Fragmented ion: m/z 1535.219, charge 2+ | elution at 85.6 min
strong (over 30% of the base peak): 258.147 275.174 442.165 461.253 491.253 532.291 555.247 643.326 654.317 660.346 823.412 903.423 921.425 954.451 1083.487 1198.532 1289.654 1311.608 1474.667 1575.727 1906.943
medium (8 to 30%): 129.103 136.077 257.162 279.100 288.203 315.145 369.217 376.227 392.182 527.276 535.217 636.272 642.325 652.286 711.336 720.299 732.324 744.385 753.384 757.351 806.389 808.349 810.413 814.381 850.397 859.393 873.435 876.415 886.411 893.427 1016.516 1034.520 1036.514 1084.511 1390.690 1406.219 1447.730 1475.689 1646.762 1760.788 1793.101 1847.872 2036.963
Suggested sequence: LATTGTDNFLSTSNATYIDEMYQAWQK
Certainty: very strong, 99%
Mods: none
Chemical formula: C135H201N33O47S
Explained intensity: 56%
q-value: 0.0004
Taxon: Saccharomyces cerevisiae
Observed mass: 3068.423 Da
Specificity: one end was not made by the enzyme
Order not fixed by the main ion series: L1-F9, S11-S13, Q26-K27
What each peak is:
mz,ion
1198.532,y9
532.291,y4
461.253,y3
823.412,y6
660.346,y5
954.451,y7
1311.608,y10
921.425,b9
1083.487,y8
903.423,b9-H2O
1575.727,y12
1474.667,y11
258.147,y2-NH3
275.174,y2
643.326,y5-NH3
1016.516,b10-H2O
757.351,b8-NH3
136.077,imm Y
1034.520,b10
392.182,internal-YID
257.162,y2-H2O
1646.762,y13
369.217,b4-H2O
1760.788,y14
806.389,y6-NH3
129.103,y1-H2O
527.276,b6-H2O
315.145,internal-WQ

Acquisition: Material from Saccharomyces cerevisiae was analysed. Sample details: material: mitochondria; genotype: fmp40 deletion; method: Orbitrap Exploris 480, DDA positive mode. Digestion protease: trypsin. Precursors were fragmented using HCD.